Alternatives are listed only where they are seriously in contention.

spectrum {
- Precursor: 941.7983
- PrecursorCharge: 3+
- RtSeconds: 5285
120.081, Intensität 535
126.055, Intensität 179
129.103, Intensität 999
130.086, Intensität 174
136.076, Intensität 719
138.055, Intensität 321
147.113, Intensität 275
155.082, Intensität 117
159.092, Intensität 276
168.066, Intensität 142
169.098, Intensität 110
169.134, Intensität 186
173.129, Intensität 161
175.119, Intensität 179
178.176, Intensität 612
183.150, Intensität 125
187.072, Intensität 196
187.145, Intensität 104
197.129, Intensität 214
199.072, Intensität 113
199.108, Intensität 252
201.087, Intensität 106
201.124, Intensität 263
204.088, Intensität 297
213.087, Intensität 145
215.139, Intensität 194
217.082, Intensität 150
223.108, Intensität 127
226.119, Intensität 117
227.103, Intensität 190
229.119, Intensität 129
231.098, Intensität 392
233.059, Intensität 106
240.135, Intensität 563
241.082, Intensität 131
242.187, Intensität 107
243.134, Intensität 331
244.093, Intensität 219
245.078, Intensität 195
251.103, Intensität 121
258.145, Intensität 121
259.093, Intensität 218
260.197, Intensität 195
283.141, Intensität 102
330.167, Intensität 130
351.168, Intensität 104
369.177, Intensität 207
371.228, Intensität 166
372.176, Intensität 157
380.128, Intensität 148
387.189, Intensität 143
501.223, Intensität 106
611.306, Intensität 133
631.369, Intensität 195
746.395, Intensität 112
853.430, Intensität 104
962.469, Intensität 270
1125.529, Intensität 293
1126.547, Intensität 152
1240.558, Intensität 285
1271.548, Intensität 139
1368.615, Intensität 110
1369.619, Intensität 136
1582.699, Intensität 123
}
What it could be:
- EKEELELLKEDVQDYSEDLQ(+0.98)EIK 95%
Calculated mass: 2822.3597 Da; Error: +4.7 ppm; Intensity explained: 41%; Bonds covered: 11 of 22; Residues whose order the peaks leave open: E1-K2, E4-E10, D11-V12, S16-E17, L19-E21
Interpreted peaks:
129.103	y1-H2O
130.086	y1-NH3
136.076	immonium Y
147.113	y1
240.135	b2-H2O
242.187	y2-H2O
258.145	b2
260.197	y2
369.177	b3-H2O
371.228	y3-H2O
372.176	int EEL
387.189	b3
501.223	int EELE
611.306	b5-H2O
631.369	y5
746.395	y6
853.430	b7-H2O
962.469	y8
1125.529	y9
1240.558	y10
1368.615	y11
1369.619	y11 iso1
1582.699	y13

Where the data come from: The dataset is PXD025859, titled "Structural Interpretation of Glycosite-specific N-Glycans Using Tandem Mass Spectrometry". The sample: organism: Mus musculus; material: brain; treatment: sialidase. Enzyme: trypsin. MS/MS on Orbitrap Fusion Lumos, fragmentation by HCD.